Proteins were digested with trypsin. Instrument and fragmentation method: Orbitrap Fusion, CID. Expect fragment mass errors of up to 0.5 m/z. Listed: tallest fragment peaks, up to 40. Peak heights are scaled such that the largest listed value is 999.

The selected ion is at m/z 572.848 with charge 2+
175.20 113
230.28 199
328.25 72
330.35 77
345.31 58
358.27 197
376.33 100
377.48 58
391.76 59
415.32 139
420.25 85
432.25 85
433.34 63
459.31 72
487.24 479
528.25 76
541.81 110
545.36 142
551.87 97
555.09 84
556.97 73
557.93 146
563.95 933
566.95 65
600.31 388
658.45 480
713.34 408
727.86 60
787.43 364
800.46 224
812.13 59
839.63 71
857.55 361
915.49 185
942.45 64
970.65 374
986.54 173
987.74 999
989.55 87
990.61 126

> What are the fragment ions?
175.20 → y1
345.31 → y3
432.25 → y4
545.36 → y5
658.45 → y6
787.43 → y7
358.27 → b1
487.24 → b2
600.31 → b3
713.34 → b4
800.46 → b5
857.55 → b6
970.65 → b7
328.25 → y3-NH3
415.32 → y4-NH3
528.25 → y5-NH3
839.63 → b6-H2O
459.31 → a2
563.95 → p-H2O^2

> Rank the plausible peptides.
[TMT6plex]-QEIISGLR
Estimated confidence: very high, 99%
Other contenders: n/a

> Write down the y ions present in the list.
y1, y3, y4, y5, y6 and y7.

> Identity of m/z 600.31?
At m/z 600.31 the ion is b3, which denotes the first 3 residues (QEI), charge 1+.

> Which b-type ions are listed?
b1, b2, b3, b4, b5, b6 and b7.

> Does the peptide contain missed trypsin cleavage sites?
Missed cleavages: none.